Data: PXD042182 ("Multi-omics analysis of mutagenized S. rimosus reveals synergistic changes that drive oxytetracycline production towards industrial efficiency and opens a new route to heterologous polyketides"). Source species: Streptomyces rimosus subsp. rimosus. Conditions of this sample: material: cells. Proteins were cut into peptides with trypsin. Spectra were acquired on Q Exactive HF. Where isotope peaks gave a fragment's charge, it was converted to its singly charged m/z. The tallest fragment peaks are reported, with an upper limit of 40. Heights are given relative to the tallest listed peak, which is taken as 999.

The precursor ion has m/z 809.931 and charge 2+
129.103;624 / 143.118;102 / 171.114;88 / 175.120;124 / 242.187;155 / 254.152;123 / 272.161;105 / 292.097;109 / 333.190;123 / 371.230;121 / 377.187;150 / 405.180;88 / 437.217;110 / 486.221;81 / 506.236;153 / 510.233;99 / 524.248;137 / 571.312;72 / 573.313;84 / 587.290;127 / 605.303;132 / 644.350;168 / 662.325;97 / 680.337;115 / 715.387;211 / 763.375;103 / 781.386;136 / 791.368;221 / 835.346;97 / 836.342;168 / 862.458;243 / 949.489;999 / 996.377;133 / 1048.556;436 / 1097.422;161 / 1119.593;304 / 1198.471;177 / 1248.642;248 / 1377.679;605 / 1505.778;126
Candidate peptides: {"LKEEAVSFAAAQAQR": "confident"}
Modifications: none
Organism: Streptomyces rimosus
Residues the ladder does not order: A11-Q14
Peak identities:
mz,ion
175.120,y1
573.313,y5
644.350,y6
715.387,y7
862.458,y8
949.489,y9
1048.556,y10
1119.593,y11
1248.642,y12
1377.679,y13
1505.778,y14
242.187,b2
371.230,b3
571.312,b5
680.337,y13-H2O^2
143.118,internal AV-CO
171.114,internal AV